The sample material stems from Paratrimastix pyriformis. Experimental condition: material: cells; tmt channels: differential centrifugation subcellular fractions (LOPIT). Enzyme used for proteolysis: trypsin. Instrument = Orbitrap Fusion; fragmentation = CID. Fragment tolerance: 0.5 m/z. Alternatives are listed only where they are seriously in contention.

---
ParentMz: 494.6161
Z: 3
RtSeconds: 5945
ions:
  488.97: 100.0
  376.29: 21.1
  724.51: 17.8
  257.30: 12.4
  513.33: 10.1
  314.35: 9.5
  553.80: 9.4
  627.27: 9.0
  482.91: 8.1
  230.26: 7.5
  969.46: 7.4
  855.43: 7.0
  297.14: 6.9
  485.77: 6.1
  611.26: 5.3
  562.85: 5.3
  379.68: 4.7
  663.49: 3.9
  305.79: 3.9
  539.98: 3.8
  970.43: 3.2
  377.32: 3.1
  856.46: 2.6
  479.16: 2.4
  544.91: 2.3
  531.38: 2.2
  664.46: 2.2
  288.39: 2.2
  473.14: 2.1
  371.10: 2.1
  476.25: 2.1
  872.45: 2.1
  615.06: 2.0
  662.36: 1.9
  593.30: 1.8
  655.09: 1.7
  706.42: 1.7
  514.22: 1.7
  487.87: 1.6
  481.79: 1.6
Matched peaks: y2(2+) (257.30), y3(2+) or y6-18(3+) (314.35), y1 (376.29), y4(2+) (379.68), b6-18(2+) (476.25), p-18(3+) (488.97), y2 (513.33), y2 isotope (514.22), b7(2+) or y7(2+) (553.80), b3 (611.26), y3 (627.27), b4 (724.51), b5 (855.43), b5 isotope (856.46), b6 (969.46), b6 isotope (970.43)
Candidates:
- (tmt)-FFSLMNHK(tmt) (99%)
Modifications: a TMT 6/10/11-plex tag on the N-terminus and a TMT 6/10/11-plex tag on K8
Chemical formula: C64[13C]8H110N14[15N]2O15S
Calculated mass: 1480.8266 Da
Intensity explained: 74%
Cleavages seen: 5 of 7
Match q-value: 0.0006
Protein: Xaa-Pro dipeptidase (PAPYR_15, A0ABQ8V168)
Location: 42-49
Organism: Paratrimastix pyriformis
Residues whose order the peaks leave open: F1-S3